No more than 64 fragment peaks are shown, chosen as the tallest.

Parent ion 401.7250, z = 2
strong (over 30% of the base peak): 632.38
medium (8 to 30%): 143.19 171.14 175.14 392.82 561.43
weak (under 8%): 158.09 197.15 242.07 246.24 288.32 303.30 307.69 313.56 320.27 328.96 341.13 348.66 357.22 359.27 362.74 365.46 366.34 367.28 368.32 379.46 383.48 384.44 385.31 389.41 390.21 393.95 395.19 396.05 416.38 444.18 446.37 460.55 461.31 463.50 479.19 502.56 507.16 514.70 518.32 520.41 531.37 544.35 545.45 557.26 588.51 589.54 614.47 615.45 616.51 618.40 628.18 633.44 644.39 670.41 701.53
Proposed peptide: AVADSIAR
Assignment confidence: 99%
Mods: none
Calculated monoisotopic mass: 801.4345 Da
Mass error: +1.2 ppm
Cleavages seen: 7 of 7
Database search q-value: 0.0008
Assigned peaks: 632.38 is y_6; 392.82 is prec-H2O 2+; 171.14 is b_2; 143.19 is a_2; 175.14 is y_1; 561.43 is y_5; 446.37 is y_4; 633.44 is y_6 isotope; 242.07 is b_3; 359.27 is y_3; 357.22 is b_4; 366.34 is y_7 2+; 246.24 is y_2; 615.45 is y_6-NH3; 616.51 is y_6-NH3 isotope

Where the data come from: The study's record names Bathymodiolus thermophilus and Bathymodiolus azoricus. The peptides result from digestion with trypsin. Fragments were measured at unit resolution, so match them within 0.5 m/z.